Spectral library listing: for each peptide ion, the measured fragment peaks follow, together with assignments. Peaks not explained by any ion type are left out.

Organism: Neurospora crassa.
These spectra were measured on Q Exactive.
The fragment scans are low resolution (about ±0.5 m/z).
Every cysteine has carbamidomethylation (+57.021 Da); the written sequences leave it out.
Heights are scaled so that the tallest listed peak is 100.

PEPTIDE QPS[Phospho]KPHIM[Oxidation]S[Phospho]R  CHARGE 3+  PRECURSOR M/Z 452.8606
110.1 : 58 [imm H]
175.1 : 100 [y1]
244.1 : 14 [y2-H3PO4]
393.2 : 41 [b3]
447.2 : 13 [prec-H2O+++]
602.4 : 23 [y4]
Probability correct: 0.90